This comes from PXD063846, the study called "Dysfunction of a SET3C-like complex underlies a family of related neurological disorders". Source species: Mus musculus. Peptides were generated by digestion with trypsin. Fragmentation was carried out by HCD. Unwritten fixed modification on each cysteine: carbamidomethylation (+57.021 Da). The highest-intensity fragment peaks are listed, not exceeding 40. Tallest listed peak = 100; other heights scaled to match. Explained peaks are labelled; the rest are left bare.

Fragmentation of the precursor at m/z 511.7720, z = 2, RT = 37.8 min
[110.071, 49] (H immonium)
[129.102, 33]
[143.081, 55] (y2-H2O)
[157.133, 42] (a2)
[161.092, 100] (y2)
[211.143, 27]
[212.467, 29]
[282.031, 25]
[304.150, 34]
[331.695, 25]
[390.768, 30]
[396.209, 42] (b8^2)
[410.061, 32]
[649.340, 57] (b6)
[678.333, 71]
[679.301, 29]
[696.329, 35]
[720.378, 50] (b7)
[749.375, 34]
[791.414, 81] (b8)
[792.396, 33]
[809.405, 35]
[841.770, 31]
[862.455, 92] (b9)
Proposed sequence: LAQQHAAAAAA
P(correct): 75%
Precursor neutral mass: 1021.529 Da